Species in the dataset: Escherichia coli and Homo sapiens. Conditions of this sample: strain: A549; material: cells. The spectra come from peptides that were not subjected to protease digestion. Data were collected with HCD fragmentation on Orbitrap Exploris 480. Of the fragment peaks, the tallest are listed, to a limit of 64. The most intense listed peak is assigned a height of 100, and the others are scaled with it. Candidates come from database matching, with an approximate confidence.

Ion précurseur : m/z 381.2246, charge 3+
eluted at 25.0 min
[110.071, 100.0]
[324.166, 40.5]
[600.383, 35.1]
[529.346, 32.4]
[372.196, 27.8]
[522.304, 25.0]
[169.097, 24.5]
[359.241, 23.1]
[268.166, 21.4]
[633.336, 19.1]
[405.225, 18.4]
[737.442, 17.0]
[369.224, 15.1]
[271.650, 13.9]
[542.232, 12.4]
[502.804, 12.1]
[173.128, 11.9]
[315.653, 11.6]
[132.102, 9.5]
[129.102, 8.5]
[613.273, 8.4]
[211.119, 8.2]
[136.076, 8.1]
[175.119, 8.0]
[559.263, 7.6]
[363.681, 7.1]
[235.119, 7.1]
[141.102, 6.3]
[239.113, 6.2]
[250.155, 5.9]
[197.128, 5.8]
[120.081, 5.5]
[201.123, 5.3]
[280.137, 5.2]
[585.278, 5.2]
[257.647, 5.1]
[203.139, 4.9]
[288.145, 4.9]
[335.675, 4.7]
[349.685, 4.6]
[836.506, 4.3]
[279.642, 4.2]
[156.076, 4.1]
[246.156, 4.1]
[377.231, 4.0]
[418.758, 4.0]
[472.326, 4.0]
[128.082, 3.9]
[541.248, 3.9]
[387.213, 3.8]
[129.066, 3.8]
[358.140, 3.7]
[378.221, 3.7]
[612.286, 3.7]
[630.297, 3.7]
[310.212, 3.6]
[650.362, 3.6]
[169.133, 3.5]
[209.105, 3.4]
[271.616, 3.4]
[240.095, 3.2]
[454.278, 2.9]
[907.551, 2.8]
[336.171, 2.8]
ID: HPAVHAGILAR [99%]
PTMs: none | Molecular formula: C51H84N18O12 | Monoisotopic mass: 1140.6516 Da | Precursor mass error: +0.3 ppm | Intensity explained: 53% | Cleavages seen: 10 of 10 | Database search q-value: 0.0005 | Protein match: Bifunctional purine biosynthesis protein ATIC (ATIC, P31939) | Protein's organism: Homo sapiens | Order taken from the database: none
Ions assigned: 110.071 (imm H) | 129.066 (int(AG)) | 141.102 (int(PA-CO)) | 169.097 (int(PA)) | 175.119 (y1) | 209.105 (int(HA)) | 235.119 (b2) | 246.156 (y2) | 268.166 (int(PAV)) | 288.145 (b3-H2O) | 335.675 (b7^2) | 359.241 (y3) | 369.224 (y7^2) | 377.231 (a4) | 387.213 (b4-H2O) | 405.225 (b4) | 418.758 (y8^2) | 454.278 (y9^2) | 472.326 (y4) | 502.804 (y10^2) | 529.346 (y5) | 600.383 (y6) | 737.442 (y7) | 836.506 (y8) | 907.551 (y9)